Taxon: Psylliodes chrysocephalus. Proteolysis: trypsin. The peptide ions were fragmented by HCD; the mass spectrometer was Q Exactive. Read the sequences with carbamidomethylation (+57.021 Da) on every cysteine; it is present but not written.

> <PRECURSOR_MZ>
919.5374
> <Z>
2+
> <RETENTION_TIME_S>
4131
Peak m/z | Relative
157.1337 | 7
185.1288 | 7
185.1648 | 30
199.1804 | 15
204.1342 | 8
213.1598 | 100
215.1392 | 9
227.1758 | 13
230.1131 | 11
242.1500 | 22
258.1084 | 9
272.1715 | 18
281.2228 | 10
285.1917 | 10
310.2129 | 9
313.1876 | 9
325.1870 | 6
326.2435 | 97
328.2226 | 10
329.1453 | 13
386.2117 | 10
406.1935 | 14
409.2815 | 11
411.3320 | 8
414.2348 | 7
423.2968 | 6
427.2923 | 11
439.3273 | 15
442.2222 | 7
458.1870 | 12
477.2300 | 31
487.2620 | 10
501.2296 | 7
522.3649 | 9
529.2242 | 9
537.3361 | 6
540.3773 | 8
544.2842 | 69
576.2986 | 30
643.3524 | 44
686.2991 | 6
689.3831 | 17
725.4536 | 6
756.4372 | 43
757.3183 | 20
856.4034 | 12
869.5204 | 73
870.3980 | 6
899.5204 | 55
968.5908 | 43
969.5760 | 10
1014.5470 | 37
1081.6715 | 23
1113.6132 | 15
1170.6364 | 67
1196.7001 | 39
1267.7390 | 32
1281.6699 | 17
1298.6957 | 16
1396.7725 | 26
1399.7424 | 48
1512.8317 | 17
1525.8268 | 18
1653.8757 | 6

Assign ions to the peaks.
  185.16 a2
  199.18 internal-II-CO
  204.13 y2
  213.16 b2
  215.14 internal-IT
  227.18 internal-II
  230.11 internal-TQ
  310.21 internal-IIT-H2O
  326.24 b3
  328.22 internal-IIT
  406.19 y4
  411.33 a4
  423.30 internal-PIIV
  427.29 internal-VIIT
  439.33 b4
  477.23 y5
  522.36 b5-H2O
  540.38 b5
  576.30 y6
  689.38 y7
  725.45 b7
  899.52 y9
  1014.55 y10
  1113.61 y11
  1170.64 y12
  1281.67 y13-NH3
  1298.70 y13
  1399.74 y14
  1512.83 y15

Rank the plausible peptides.
  IVIITQGVDPIIVASDGK (very high)